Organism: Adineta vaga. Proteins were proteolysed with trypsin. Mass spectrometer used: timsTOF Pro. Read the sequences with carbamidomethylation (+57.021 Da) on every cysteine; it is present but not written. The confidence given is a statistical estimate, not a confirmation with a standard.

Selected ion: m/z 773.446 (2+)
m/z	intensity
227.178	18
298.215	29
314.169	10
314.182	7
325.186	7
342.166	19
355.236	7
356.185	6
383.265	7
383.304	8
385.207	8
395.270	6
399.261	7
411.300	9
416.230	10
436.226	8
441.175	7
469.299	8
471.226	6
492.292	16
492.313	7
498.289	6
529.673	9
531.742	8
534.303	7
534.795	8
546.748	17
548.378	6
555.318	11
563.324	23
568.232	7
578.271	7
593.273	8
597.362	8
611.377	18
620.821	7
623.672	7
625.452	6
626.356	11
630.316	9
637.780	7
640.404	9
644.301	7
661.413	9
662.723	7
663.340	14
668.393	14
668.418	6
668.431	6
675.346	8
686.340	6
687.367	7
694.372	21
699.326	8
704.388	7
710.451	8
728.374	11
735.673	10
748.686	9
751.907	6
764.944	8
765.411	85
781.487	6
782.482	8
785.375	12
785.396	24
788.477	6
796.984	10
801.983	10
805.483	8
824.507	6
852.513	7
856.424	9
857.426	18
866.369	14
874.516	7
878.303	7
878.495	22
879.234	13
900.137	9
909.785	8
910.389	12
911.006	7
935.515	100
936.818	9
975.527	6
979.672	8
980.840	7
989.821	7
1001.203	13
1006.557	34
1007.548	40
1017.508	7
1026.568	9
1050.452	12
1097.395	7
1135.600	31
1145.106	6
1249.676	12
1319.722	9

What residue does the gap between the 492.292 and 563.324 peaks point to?
Observed 71.032, residue mass 71.037, matched to alanine (A).

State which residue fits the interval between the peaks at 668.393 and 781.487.
Taking the difference yields 113.094, in agreement with leucine or isoleucine (L/I), residue mass 113.084.

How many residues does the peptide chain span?
It contains 15 residues.

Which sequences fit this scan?
LLAIEAGIAMAGLFR (prob. 0.99)

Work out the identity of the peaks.
492.292: y4
563.324: y5 +A
694.372: y6 +M
765.411: y7 +A
878.495: y8 +I
935.515: y9 +G
1006.557: y10 +A
1135.600: y11 +E
1319.722: y13 +AI
227.178: b2 +LL
298.215: b3 +A
411.300: b4 +I
611.377: b6 +EA
668.393: b7 +G
781.487: b8 +I
852.513: b9 +A
383.304: a4
640.404: a7
764.944: precursor-17^2+
314.169: internal-AIE
385.207: internal-AIEA